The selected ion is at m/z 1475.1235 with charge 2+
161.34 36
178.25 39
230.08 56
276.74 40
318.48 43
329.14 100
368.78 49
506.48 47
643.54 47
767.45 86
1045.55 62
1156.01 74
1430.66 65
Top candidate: DNVFYYGEEGGGEEDQDYDITQLHR 60%
Neutral mass: 2948.232 Da
Labelled peaks:
329.14 → b3
767.45 → y6
1156.01 → y20++
1045.55 → y8
230.08 → b2

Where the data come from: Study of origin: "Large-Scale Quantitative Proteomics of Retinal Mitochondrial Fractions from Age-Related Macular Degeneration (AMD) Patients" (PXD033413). The sample is from Homo sapiens. Recorded for this sample: material: retinal pigment epithelium, organelle-enriched fraction; clinical group: no AMD (Minnesota Grading System stage 1). The proteins were cleaved with trypsin. The spectra were recorded on Orbitrap Fusion Lumos.